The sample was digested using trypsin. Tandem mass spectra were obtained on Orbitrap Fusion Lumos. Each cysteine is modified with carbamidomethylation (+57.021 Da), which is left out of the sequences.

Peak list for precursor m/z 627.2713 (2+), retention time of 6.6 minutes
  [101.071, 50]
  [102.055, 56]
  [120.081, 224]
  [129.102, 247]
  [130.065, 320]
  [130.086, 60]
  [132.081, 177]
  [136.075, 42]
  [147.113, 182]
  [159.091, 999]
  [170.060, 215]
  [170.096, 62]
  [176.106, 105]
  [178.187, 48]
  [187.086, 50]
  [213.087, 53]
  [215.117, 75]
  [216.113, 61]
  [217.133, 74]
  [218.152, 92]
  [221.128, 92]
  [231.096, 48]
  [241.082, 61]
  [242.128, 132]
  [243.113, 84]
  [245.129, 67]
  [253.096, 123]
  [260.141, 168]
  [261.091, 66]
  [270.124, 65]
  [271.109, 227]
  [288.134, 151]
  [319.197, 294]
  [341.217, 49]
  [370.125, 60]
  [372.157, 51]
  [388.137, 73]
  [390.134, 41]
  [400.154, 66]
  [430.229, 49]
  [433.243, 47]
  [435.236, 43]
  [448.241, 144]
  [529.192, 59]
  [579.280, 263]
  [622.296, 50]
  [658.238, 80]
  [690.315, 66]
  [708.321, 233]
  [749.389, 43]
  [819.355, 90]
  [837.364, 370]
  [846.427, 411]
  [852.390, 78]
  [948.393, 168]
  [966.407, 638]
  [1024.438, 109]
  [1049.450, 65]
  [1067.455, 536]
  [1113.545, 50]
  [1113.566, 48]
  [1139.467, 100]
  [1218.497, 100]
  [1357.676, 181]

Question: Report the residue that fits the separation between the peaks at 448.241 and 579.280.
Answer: They sit 131.039 apart, and that matches methionine (M) (residue mass 131.040).

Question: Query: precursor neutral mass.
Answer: A neutral mass of 1252.528 Da follows from (m/z − 1.00728) × 2.

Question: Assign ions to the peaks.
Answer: y1 147.113, y2 218.152, y3 319.197, y4 448.241, y5 579.280, y6 708.321, y7 837.364, y8 966.407, y9 1067.455, b2 288.134, y1-H2O 129.102, y1-NH3 130.086, y4-H2O 430.229, y6-H2O 690.315, y7-H2O 819.355, y8-H2O 948.393, y9-H2O 1049.450, b2-H2O 270.124, a2 260.141, TE-H2O internal 213.087, TE internal 231.096, EM internal 261.091, EEE-H2O internal 370.125, EEE internal 388.137, EEM internal 390.134, immonium E 102.055, immonium W 159.091

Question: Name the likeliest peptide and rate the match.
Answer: WTEEEMETAK
How sure: 99%

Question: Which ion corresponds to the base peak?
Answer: What appears at m/z 159.091 is immonium W, namely the immonium ion of tryptophan.

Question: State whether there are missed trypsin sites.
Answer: No missed sites.

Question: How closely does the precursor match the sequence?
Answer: The computed m/z is 627.2714; the error is therefore -0.1 ppm.